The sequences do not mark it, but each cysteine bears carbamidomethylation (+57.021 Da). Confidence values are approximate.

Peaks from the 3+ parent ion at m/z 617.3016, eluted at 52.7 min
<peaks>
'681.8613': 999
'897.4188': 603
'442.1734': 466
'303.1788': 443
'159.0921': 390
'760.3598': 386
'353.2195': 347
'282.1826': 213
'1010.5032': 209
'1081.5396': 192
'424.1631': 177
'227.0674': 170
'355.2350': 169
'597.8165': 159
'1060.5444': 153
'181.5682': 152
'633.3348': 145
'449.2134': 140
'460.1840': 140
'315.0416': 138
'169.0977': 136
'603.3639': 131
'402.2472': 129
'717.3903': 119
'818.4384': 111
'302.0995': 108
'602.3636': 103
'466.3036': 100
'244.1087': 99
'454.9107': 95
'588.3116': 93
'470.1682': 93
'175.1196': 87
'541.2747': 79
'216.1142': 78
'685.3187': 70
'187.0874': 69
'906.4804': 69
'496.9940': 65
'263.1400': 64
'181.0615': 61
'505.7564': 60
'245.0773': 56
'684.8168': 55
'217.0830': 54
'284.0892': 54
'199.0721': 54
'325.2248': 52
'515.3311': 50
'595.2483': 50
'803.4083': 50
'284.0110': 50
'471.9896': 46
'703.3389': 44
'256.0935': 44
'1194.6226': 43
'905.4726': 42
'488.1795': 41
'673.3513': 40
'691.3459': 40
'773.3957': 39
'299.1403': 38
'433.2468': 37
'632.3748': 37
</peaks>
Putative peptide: EDGWPALAIHGDK[+42.0106]DQR
ID confidence: 0.99
Modified residues: acetylation on K13; Chemical formula: C80H120N24O27; Calculated mass: 1848.8755 Da; Explained intensity: 68%; Bond coverage: 13 of 15; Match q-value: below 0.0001; Taxon: Saccharomyces cerevisiae; Stretches of unproven order: E1-D2, K13-D14
Fragment assignments:
<peaks>
'681.8613': 999 y12 2+
'897.4188': 603 y7
'442.1734': 466 ?
'303.1788': 443 y2
'159.0921': 390 immonium W
'760.3598': 386 y6
'353.2195': 347 internal-PALA
'282.1826': 213 internal-PAL
'1010.5032': 209 y8
'1081.5396': 192 y9
'424.1631': 177 ?
'227.0674': 170 b2-H2O
'355.2350': 169 ?
'597.8165': 159 y10 2+
'1060.5444': 153 ?
'181.5682': 152 ?
'633.3348': 145 y11 2+
'449.2134': 140 y7 2+
'460.1840': 140 a4
'315.0416': 138 ?
'169.0977': 136 internal-PA
'603.3639': 131 internal-PALAIH
'402.2472': 129 ?
'717.3903': 119 ?
'818.4384': 111 ?
'302.0995': 108 b3
'602.3636': 103 ?
'466.3036': 100 internal-PALAI
'244.1087': 99 internal-GW
'454.9107': 95 ?
'588.3116': 93 y4
'470.1682': 93 b4-H2O
'175.1196': 87 y1
'541.2747': 79 y9 2+
'216.1142': 78 internal-GW-CO
'685.3187': 70 ?
'187.0874': 69 ?
'906.4804': 69 ?
'496.9940': 65 ?
'263.1400': 64 ?
'181.0615': 61 ?
'505.7564': 60 y8 2+
'245.0773': 56 b2
'684.8168': 55 ?
'217.0830': 54 a2
'284.0892': 54 b3-H2O
'199.0721': 54 ?
'325.2248': 52 ?
'515.3311': 50 ?
'595.2483': 50 ?
'803.4083': 50 y14 2+
'284.0110': 50 ?
'471.9896': 46 ?
'703.3389': 44 y5
'256.0935': 44 ?
'1194.6226': 43 y10
'905.4726': 42 ?
'488.1795': 41 b4
'673.3513': 40 y12-NH3 2+
'691.3459': 40 ?
'773.3957': 39 ?
'299.1403': 38 ?
'433.2468': 37 ?
'632.3748': 37 ?
</peaks>

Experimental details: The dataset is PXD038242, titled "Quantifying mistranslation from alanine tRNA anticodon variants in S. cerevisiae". Organism: Saccharomyces cerevisiae. Recorded for this sample: material: cells; medium: medium lacking leucine and uracil. For digestion, trypsin was used. Run on Orbitrap Eclipse, fragmented with HCD.